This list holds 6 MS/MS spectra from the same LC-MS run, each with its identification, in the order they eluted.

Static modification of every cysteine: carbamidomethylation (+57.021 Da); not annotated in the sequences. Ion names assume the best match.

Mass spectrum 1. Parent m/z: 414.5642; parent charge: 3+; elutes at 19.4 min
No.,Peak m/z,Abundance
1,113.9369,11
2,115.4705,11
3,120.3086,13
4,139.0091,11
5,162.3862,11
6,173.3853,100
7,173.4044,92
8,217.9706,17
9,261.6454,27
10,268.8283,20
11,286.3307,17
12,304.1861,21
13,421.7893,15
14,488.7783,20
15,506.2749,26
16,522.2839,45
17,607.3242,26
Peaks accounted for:
- 506.2749: y_4
- 607.3242: y_5
- 522.2839: b_4
- 261.6454: b_4^2+
What it could be:
#1 LRHDITAM(ox)IR	90%

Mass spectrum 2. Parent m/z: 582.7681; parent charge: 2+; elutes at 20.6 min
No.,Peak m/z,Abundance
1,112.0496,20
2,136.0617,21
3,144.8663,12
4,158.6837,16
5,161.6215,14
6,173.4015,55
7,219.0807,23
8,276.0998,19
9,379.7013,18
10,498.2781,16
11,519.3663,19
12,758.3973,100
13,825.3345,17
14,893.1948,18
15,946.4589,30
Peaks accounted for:
- 498.2781: y_4
- 758.3973: y_6
- 379.7013: y_6^2+
- 946.4589: y_8
- 219.0807: b_2
- 276.0998: b_3
What it could be:
#1 M(ox)AGMPYVSHR	90%

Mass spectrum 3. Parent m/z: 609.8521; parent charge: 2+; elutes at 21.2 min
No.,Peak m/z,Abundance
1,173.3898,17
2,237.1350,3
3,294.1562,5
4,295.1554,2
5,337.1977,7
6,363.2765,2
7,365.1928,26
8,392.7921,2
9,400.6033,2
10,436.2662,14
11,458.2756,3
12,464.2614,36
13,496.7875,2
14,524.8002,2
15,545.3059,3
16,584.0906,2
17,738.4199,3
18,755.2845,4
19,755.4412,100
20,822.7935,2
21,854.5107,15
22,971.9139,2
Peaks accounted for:
- 458.2756: y_4
- 545.3059: y_5
- 755.4412: y_7
- 854.5107: y_8
- 524.8002: y_10^2+
- 365.1928: b_4
- 464.2614: b_5
- 738.4199: y_7-NH3
- 337.1977: a_4
- 436.2662: a_5
- 237.1350: int HV
- 294.1562: int GHV
What it could be:
#1 VAGHVPLSPSVR	90%

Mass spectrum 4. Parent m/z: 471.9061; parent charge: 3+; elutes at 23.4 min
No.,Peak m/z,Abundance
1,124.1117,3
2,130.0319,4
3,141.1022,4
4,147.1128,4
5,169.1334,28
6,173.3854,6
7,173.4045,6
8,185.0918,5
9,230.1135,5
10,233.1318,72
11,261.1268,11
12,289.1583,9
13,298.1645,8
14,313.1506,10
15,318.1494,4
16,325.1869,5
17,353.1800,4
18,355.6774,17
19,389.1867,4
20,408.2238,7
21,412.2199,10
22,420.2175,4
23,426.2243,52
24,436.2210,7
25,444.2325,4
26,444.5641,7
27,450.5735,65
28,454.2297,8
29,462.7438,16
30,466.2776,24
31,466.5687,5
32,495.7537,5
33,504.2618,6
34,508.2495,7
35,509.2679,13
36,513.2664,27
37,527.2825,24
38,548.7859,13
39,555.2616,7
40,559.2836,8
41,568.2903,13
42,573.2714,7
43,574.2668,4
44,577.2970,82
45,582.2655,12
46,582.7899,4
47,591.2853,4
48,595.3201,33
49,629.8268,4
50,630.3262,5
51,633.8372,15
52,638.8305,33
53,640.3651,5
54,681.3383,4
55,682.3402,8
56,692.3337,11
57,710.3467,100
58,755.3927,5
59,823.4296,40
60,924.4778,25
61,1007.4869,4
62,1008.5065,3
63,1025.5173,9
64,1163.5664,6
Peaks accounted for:
- 147.1128: y_1
- 466.2776: y_3
- 595.3201: y_4
- 298.1645: y_4^2+
- 710.3467: y_5
- 355.6774: y_5^2+
- 823.4296: y_6
- 412.2199: y_6^2+
- 924.4778: y_7
- 462.7438: y_7^2+
- 1025.5173: y_8
- 513.2664: y_8^2+
- 548.7859: y_9^2+
- 577.2970: y_10^2+
- 633.8372: y_11^2+
- 261.1268: b_2
- 318.1494: b_3
- 389.1867: b_4
- 591.2853: b_6
- 289.1583: y_4-H2O^2+
- 692.3337: y_5-H2O
- 454.2297: y_7-NH3^2+
- 1008.5065: y_8-NH3
- 504.2618: y_8-H2O^2+
- 568.2903: y_10-H2O^2+
- 325.1869: b_4-CH4SO
- 527.2825: b_6-CH4SO
- 573.2714: b_6-H2O
- 640.3651: b_7-CH4SO
- 755.3927: b_8-CH4SO
- 233.1318: a_2
- 450.5735: precursor-CH4SO^3+
- 230.1135: int GAT
What it could be:
#1 M(ox)IGATTLDEYRK	99%

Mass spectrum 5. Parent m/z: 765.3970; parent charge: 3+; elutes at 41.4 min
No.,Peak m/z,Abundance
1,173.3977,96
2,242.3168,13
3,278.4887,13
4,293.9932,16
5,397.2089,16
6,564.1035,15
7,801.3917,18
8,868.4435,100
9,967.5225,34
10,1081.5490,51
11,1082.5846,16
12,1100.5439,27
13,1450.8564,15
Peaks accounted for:
- 397.2089: y_3
- 868.4435: y_8
- 967.5225: y_9
- 1081.5490: y_10
- 801.3917: b_8
- 1100.5439: b_11
What it could be:
#1 AESTGEIIALDINVGDTVVYSK	90%

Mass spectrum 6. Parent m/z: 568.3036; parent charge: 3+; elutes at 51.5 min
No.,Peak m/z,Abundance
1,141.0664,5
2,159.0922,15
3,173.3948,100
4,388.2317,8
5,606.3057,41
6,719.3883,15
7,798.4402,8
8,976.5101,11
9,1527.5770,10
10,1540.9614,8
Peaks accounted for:
- 388.2317: y_4
- 606.3057: y_6
- 719.3883: y_7
- 976.5101: y_9
- 798.4402: b_8
- 159.0922: Imm-W
What it could be:
#1 SNVIEALAWLSMAAAR	90%

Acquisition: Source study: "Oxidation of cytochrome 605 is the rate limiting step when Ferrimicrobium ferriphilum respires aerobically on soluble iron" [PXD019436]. This one is from Ferrimicrobium acidiphilum DSM 19497. Proteolysis: trypsin. Acquired on Orbitrap Fusion with HCD.